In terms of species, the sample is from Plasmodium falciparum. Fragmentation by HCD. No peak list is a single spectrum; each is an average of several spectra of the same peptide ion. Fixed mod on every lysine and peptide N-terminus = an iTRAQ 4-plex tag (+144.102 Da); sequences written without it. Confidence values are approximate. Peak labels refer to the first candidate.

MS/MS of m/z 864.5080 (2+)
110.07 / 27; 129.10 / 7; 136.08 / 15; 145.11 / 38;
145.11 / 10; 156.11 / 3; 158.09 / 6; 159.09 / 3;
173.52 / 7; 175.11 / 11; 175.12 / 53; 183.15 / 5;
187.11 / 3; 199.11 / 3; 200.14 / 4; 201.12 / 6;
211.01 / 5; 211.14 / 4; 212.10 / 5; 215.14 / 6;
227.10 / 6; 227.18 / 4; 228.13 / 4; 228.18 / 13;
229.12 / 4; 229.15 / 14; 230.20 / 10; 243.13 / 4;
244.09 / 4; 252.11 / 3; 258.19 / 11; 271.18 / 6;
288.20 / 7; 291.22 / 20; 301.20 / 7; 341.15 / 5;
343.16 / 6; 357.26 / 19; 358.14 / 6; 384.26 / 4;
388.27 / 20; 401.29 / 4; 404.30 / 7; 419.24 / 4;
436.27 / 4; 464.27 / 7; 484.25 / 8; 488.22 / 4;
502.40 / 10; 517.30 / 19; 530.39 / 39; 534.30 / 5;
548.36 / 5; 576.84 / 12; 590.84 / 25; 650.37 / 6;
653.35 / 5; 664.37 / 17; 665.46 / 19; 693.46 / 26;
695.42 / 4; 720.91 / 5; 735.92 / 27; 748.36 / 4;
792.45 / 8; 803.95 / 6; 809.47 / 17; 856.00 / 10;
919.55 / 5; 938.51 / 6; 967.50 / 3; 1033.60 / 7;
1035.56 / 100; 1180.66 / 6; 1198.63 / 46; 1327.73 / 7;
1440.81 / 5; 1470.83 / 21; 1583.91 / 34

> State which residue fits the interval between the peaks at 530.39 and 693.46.
The residue mass of tyrosine (Y) is 163.06, which matches the gap of 163.07.

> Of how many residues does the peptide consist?
Residues: 11.

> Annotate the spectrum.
{"y1": 175.12, "y2": 288.20, "y3": 401.29, "y4": 548.36, "y5": 695.42, "y6": 809.47, "y7": 938.51, "y8": 1035.56, "y9": 1198.63, "y10": 1470.83, "y10 2+": 735.92, "b1": 258.19, "b2": 530.39, "b3": 693.46, "b5": 919.55, "b6": 1033.60, "b6 2+": 517.30, "b7": 1180.66, "b7 2+": 590.84, "b8": 1327.73, "b8 2+": 664.37, "b9": 1440.81, "b9 2+": 720.91, "y1-NH3": 158.09, "y2-NH3": 271.18, "y3-NH3": 384.26, "a1": 230.20, "a2": 502.40, "a3": 665.46, "prec-NH3 2+": 856.00, "internal-PE-CO": 199.11, "internal-PE": 227.10, "internal-LL": 227.18, "internal-EN": 244.09, "internal-PEN": 341.15, "internal-KY": 436.27, "internal-PENF": 488.22, "internal-PENFFL": 748.36, "imm Y": 136.08, "cleaved tag": 145.11}

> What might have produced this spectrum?
IKYPENFFLLR (99%)

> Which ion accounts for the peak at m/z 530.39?
It is b2 at m/z 530.39: the first 2 residues (IK), charge 1+.